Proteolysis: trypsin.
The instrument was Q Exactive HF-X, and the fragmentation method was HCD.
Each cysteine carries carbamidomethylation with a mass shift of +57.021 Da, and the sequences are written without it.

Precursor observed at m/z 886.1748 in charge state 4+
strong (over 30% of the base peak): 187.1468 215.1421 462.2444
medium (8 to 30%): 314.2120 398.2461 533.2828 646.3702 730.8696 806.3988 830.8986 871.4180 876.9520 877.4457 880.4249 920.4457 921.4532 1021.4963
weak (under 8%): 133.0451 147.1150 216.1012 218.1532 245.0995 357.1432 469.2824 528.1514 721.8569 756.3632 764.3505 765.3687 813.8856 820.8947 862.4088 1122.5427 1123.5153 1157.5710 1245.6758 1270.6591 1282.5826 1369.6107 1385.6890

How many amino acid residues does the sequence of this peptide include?
Residue count: 33.

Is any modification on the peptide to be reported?
Yes, this peptide carries oxidation on M31.

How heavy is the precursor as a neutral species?
M = (m/z − 1.00728) × 4 = 3540.670 Da.

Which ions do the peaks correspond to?
147.1150: y1 +K | 218.1532: y2 +A | 462.2444: y4 +PM(ox) | 533.2828: y5 +A | 646.3702: y6 +L | 806.3988: y7 +C | 920.4457: y8 +N | 1021.4963: y9 +T | 1122.5427: y10 +T | 1282.5826: y11 +C | 1369.6107: y12 +S | 215.1421: b2 +TI | 314.2120: b3 +V | 1157.5710: b10 | 1270.6591: b11 +L | 1385.6890: b12 +D | 721.8569: b13++ +G | 765.3687: b14++ +S | 880.4249: b16++ +ET | 398.2461: y4-CH4SO | 469.2824: y5-CH4SO | 756.3632: b14-H2O++ | 820.8947: b15-H2O++ | 871.4180: b16-H2O++ | 921.4532: b17-NH3++ | 187.1468: a2 | 216.1012: internal TN | 245.0995: internal PM(ox) | 133.0451: immonium C(cam)

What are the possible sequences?
TIVYNVNHSELDGSETVVSGASCTTNCLAPM(ox)AK - 0.99

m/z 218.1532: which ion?
The peak at m/z 218.1532 is y2: the last 2 residues (AK), charge 1+.

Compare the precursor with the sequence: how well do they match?
The theoretical m/z is 886.1615, which gives an error of +15.0 ppm.

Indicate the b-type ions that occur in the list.
b2, b3, b10, b11, b12, b13, b14 and b16.